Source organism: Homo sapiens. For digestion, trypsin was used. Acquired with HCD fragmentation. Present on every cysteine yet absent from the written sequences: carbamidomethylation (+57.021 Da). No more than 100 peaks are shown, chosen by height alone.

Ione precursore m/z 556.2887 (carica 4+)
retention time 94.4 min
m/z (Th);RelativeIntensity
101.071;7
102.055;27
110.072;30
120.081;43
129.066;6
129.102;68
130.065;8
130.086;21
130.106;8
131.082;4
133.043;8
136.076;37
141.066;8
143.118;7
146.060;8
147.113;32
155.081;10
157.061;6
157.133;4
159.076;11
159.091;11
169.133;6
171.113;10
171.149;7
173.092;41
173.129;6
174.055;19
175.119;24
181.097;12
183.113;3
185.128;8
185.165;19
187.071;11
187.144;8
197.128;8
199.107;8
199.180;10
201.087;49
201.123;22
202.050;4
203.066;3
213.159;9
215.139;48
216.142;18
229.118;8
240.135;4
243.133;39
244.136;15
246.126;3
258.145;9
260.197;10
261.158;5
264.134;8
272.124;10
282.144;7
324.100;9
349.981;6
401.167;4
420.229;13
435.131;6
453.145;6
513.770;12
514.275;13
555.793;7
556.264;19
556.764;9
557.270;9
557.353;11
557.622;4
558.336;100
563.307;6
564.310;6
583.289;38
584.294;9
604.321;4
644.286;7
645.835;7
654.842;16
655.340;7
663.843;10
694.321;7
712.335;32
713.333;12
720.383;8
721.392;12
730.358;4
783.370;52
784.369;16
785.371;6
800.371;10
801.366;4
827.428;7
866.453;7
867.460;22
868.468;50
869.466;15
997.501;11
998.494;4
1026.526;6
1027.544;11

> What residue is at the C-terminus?
K = lysine.

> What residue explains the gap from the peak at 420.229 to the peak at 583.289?
A residue mass of 163.063, that of tyrosine (Y), matches the observed gap of 163.060.

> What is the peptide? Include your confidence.
#1 AEAEKDGVKVPTTLAEYCIK: 99%

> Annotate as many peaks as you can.
102.055 (Imm-E), 129.102 (y1-H2O), 130.086 (y1-NH3), 130.106 (y1-H2O 13C), 133.043 (Imm-C(cam)), 136.076 (Imm-Y), 147.113 (y1), 173.092 (a2), 201.087 (b2), 260.197 (y2), 272.124 (b3), 401.167 (b4), 420.229 (y3), 435.131 (int. EYC-H2O), 453.145 (int. EYC), 514.275 (b10²⁺), 583.289 (y4), 584.294 (y4 13C), 604.321 (b12-H2O²⁺), 644.286 (b6), 654.842 (b13-H2O²⁺), 655.340 (b13-H2O²⁺ 13C), 663.843 (b13²⁺), 694.321 (y5-H2O), 712.335 (y5), 713.333 (y5 13C), 720.383 (b14²⁺), 783.370 (y6), 784.369 (y6 13C), 785.371 (y6 13C2), 800.371 (b8), 997.501 (y8), 1027.544 (b10)

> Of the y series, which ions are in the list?
y1, y2, y3, y4, y5, y6 and y8.

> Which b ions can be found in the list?
b2, b3, b4, b6, b8, b10, b13 and b14.

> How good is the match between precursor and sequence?
The expected m/z is 556.2898, making the error -2.0 ppm.